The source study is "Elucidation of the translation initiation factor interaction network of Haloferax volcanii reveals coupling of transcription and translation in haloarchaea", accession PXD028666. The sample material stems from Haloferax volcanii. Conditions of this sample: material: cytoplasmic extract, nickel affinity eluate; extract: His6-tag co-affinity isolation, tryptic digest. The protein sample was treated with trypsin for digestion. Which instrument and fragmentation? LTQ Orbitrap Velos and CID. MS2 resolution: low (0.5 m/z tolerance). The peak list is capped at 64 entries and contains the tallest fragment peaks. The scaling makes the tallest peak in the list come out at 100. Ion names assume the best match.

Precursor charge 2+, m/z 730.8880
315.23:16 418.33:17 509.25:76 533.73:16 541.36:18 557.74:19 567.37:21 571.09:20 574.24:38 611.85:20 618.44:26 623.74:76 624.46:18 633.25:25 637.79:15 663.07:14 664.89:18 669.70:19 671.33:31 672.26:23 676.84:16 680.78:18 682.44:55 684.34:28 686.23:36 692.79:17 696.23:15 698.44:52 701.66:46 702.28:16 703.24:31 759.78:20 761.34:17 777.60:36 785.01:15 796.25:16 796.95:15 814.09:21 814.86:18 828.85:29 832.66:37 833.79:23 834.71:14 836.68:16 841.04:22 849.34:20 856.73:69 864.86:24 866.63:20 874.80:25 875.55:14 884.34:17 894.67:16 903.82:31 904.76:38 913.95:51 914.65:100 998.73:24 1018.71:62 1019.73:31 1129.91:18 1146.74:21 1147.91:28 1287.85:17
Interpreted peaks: 418.33 y3 +KDR, 618.44 y5 +SI, 832.66 y7 +LT, 903.82 y8 +A, 1018.71 y9 +D, 1146.74 y10 +Q, 574.24 y10²⁺, 623.74 y11²⁺ +V, 680.78 y12²⁺ +N, 315.23 b3 +TNV, 541.36 b5-NH3, 833.79 y7 M+1, 1019.73 y9 M+1
Rank 1: TNVQDALTSIKDR
Assignment confidence: secure, 99%
Modified residues: none
Elemental formula: C60H105N19O23
Theoretical neutral mass: 1459.7631 Da
Error: -1.1 ppm
Matched intensity: 23%
Cleavages seen: 8 of 12
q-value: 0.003
Protein match: Peptide chain release factor subunit 1 (prf1, A0A558GD50)
Protein's organism: Haloferax volcanii
Residues whose order the peaks leave open: L7-T8, S9-I10, K11-R13